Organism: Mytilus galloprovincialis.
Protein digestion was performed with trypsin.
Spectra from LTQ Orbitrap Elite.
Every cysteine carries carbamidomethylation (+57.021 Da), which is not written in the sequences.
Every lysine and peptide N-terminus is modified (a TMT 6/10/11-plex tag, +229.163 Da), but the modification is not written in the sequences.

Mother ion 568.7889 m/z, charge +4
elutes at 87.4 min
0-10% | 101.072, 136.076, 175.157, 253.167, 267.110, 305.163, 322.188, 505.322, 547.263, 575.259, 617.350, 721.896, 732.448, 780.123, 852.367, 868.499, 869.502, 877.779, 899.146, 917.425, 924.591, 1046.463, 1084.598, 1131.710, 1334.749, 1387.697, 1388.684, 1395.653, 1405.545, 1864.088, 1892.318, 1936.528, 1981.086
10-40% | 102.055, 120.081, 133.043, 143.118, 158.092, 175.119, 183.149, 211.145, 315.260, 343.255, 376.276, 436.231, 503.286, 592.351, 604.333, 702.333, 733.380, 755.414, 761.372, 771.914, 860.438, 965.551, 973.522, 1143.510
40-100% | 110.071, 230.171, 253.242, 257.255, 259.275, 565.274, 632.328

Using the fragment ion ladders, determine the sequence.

With a charge of 4+, the precursor at m/z 568.7889 amounts to 2271.126 Da as a neutral molecule.

y-ion series, C-terminus onward, starting at 19.018 (water plus a proton):
y1 175.119: +156.101 = R
y2 322.188: +147.069 = F
y3 436.231: +114.043 = N
y4 565.274: +129.043 = E
y5 702.333: +137.059 = H
y7 917.425: +215.092 = tentatively N + T, or Q + S, order unknown
y8 1046.463: +129.038 = E
y9 1143.510: +97.047 = P
From the end of the y ladder to the whole peptide (MH+): 1128.62 = an unresolved gap

b series from the N-terminal end, starting value H+ (1.007):
b1 343.255: +342.248 = L/I with the terminal +229.16
b2 503.286: +160.031 = C(+57.02)
b3 632.328: +129.042 = E
b4 761.372: +129.044 = E
b5 860.438: +99.066 = V
b6 973.522: +113.084 = L/I

The complement of y 1143.510 lies 156.11 from b 973.522: R

From these steps alone: LCEEVLRPE[gap 215.092]HENFR. L = Leu or Ile.

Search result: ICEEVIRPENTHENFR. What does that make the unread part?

NT weighs 215.091, for the gap of 215.092.
Its calculated mass is 2271.127 Da, and the precursor gives 2271.126.

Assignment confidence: very high, 99%
Annotated peaks: immonium E at 102.055, immonium H at 110.071, immonium F at 120.081, immonium C(cam) at 133.043, y1-17 at 158.092, y1 at 175.119, tag ion at 230.171, HE internal at 267.110, y2-17 at 305.163, a1 at 315.260, y2 at 322.188, b1 at 343.255, y3 at 436.231, b2 at 503.286, y4-18 at 547.263, y4 at 565.274, a3 at 604.333, b3 at 632.328, y5 at 702.333, a4 at 733.380, b4 at 761.372, b5 at 860.438, y7 at 917.425, b6 at 973.522, y8 at 1046.463, y9 at 1143.510